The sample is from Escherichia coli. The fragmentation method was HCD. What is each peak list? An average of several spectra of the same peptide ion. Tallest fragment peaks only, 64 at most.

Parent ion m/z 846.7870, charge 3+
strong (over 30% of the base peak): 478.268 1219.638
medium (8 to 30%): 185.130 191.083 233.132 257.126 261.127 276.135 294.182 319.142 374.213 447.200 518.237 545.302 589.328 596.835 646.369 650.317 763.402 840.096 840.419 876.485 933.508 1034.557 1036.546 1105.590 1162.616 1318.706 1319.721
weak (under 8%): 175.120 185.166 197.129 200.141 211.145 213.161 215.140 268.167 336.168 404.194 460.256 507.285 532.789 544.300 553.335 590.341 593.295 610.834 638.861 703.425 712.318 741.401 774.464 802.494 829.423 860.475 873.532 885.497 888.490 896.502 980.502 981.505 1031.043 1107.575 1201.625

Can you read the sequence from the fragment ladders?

Since the precursor at m/z 846.7870 has charge 3+, its neutral mass is 2537.339 Da.

Stepping through the y ions from the C-terminus, beginning from water plus a proton (19.018):
y2 294.182: +275.164 = maybe F + K; order not shown
y4 478.268: +184.086 = maybe P + S; order not shown
y5 593.295: +115.027 = D
y6 650.317: +57.022 = G
y7 763.402: +113.085 = L/I
y8 876.485: +113.083 = L/I
y9 933.508: +57.023 = G
y10 1034.557: +101.049 = T
y11 1105.590: +71.033 = A
y12 1162.616: +57.026 = G
y13 1219.638: +57.022 = G
y14 1318.706: +99.068 = V
What is left from the last y ion to MH+: 1219.64 = a gap, left open

b-ion ladder, read starting at the N-terminus, from a single proton (1.007):
b1 191.083: +190.076 = F with the terminal +43.01
b2 319.142: +128.059 = Q
b3 447.200: +128.058 = Q
b4 518.237: +71.037 = A
b6 712.318: +194.081 = maybe G + H; order not shown
b7 840.419: +128.101 = K
b9 1036.546: +196.127 = maybe P + V; order not shown
b10 1107.575: +71.029 = A
b12 1319.721: +212.146 = maybe L/I + V; order not shown

The complement of y 1318.706 lies 113.07 from b 1107.575: L/I

The steps fix [+43.0058]-FQQA[194.081]K[196.127]ALVGGATGLLGD[184.086][275.164], where a mass stands for residues that they leave open. L stands for leucine or isoleucine, which have the same mass.

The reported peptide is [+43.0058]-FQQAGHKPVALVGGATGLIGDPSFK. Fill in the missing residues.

194.081: GH, 194.080 by calculation
196.127: PV, 196.121 by calculation
184.086: PS, 184.085 by calculation
275.164: FK, 275.163 by calculation
Total: 2537.339 Da calculated, 2537.339 Da from the precursor.

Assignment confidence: firm
Fragment assignments: int(AL) at 185.130; int(LV-CO) at 185.166; b1 at 191.083; int(PV) at 197.129; int(LV) at 213.161; int(QQ) at 257.126; int(PVA) at 268.167; y2 at 294.182; b2 at 319.142; b3 at 447.200; y4-H2O at 460.256; y4 at 478.268; b4 at 518.237; y11-H2O²⁺ at 544.300; y5 at 593.295; b11²⁺ at 610.834; y6 at 650.317; b6 at 712.318; y7 at 763.402; b7 at 840.419; y8 at 876.485; b18²⁺ at 888.490; y9 at 933.508; b21²⁺ at 1031.043; y10 at 1034.557; b9 at 1036.546; y11 at 1105.590; b10 at 1107.575; y12 at 1162.616; y13-H2O at 1201.625; y13 at 1219.638; y14 at 1318.706; b12 at 1319.721